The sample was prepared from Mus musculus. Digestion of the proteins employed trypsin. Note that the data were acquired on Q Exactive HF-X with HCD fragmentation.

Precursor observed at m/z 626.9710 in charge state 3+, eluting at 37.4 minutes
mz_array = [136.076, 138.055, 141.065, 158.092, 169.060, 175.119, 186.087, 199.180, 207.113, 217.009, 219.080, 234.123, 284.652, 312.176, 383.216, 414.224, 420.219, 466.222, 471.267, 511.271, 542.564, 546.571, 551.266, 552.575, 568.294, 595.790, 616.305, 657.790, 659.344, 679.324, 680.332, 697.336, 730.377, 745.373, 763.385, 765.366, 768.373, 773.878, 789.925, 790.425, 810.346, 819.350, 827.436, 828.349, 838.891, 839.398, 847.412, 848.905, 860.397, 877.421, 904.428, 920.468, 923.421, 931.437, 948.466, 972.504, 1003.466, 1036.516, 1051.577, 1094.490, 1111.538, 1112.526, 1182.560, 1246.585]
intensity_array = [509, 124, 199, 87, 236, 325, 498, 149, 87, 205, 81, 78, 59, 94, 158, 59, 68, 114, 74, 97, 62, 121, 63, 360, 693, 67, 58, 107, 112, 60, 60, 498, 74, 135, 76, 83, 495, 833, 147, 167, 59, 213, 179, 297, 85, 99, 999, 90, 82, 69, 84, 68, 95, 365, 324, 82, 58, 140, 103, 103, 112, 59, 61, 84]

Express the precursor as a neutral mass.
(m/z − 1.00728) × 3 = 1877.891 Da.

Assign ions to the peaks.
175.119 y1
312.176 y2
383.216 y3
511.271 y4
568.294 y5
284.652 y5++
697.336 y6
768.373 y7
931.437 y8
466.222 y8++
1246.585 y11
745.373 y13++
773.878 y14++
847.412 y15++
904.428 y16++
186.087 b2
730.377 b7
877.421 b8
948.466 b9
1111.538 b10
1182.560 b11
551.266 y5-NH3
679.324 y6-H2O
765.366 y14-NH3++
838.891 y15-NH3++
169.060 b2-NH3
860.397 b8-NH3
1094.490 b10-NH3
158.092 a2
920.468 a9
136.076 immonium Y
839.398 y15-NH3++ 13C

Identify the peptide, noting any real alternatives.
ANFGSRPFAYAEGQAHR (99%)

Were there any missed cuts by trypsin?
No missed cleavages.